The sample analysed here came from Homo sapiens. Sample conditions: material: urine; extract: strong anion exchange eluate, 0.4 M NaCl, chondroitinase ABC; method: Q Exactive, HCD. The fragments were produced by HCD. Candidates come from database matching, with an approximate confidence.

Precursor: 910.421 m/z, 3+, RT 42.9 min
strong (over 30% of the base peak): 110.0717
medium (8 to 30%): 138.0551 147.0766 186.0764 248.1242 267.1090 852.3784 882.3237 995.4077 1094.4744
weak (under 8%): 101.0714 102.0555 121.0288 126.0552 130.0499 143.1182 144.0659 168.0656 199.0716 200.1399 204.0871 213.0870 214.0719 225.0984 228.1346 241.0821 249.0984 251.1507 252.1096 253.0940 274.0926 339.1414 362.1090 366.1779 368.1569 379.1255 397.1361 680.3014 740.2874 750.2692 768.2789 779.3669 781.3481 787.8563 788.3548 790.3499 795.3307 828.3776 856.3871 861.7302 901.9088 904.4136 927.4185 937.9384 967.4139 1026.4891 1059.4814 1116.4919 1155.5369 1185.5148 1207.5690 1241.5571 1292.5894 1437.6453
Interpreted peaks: {"147.0766": "y1 +Q", "248.1242": "y2 +T", "856.3871": "y7", "927.4185": "y8 +A", "1026.4891": "y9 +V", "1155.5369": "y10 +E", "1292.5894": "y11 +H", "241.0821": "b2 +(-17.03)-QE", "768.2789": "b7", "882.3237": "b8 +N", "995.4077": "b9 +I", "1094.4744": "b10 +V", "1207.5690": "b11 +I", "1437.6453": "b13 +TE", "787.8563": "b14^2+ +H", "852.3784": "b15^2+ +E", "901.9088": "b16^2+ +V", "1116.4919": "b20^2+", "1241.5571": "b22^2+ +HL", "130.0499": "y1-NH3", "397.1361": "b4-H2O", "750.2692": "b7-H2O", "213.0870": "a2", "740.2874": "a7", "967.4139": "a9", "904.4136": "precursor-H2O^3+", "200.1399": "NI-CO internal", "225.0984": "SH internal", "228.1346": "NI internal", "249.0984": "EH-H2O internal", "251.1507": "HL internal", "252.1096": "HN internal", "253.0940": "DH internal", "267.1090": "EH internal", "339.1414": "SHN internal", "366.1779": "HEV internal", "368.1569": "TEH internal", "101.0714": "imm(Q)", "102.0555": "imm(E)", "110.0717": "imm(H)", "788.3548": "b14^2+ isotope"}
Suggested sequence: (-17.03)-QESSESHNIVITEHEVAQDDHLTQ, very strong, 99%
Share of listed intensity explained: 74%; Bond coverage: 14 of 23; From protein: Semenogelin-2 (SEMG2, Q02383); Residues: 548-571; Taxon: Homo sapiens; Precursor neutral mass: 2728.241 Da; Residues the ladder does not order: Q1-E2, S3-H7, T12-E13, Q18-D20, H21-L22